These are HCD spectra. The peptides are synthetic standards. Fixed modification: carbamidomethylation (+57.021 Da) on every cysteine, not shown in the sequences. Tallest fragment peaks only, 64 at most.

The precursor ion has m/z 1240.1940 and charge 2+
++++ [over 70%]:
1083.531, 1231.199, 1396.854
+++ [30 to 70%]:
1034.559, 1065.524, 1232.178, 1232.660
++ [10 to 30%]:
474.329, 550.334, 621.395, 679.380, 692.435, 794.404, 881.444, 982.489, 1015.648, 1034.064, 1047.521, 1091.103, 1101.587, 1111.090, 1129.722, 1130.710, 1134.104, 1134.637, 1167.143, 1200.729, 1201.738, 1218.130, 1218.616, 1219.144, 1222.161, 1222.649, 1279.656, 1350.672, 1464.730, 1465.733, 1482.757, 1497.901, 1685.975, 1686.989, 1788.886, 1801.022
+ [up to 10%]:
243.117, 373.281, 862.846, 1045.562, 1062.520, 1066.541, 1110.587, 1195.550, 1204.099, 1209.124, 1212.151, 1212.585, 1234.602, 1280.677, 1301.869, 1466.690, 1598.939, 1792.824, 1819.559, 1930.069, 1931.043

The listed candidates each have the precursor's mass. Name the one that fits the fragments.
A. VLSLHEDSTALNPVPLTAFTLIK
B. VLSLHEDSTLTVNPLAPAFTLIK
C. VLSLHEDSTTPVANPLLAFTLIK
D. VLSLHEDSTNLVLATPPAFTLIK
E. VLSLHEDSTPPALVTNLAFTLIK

C: VLSLHEDSTTPVANPLLAFTLIK.

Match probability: 0.99
Labelled peaks:
  373.281 y3
  474.329 y4
  550.334 b5
  621.395 y5
  679.380 b6
  692.435 y6
  794.404 b7
  881.444 b8
  982.489 b9
  1015.648 y9
  1034.064 y19^2+
  1045.562 b20-17^2+
  1065.524 b10-18
  1083.531 b10
  1101.587 b21-18^2+
  1110.587 b21^2+
  1111.090 b21^2+ 13C
  1134.104 y21^2+
  1167.143 b22^2+
  1200.729 y11
  1201.738 y11 13C
  1231.199 precursor-18^2+
  1279.656 b12
  1350.672 b13
  1396.854 y13
  1464.730 b14
  1465.733 b14 13C
  1497.901 y14
  1598.939 y15
  1685.975 y16
  1686.989 y16 13C
  1801.022 y17
  1930.069 y18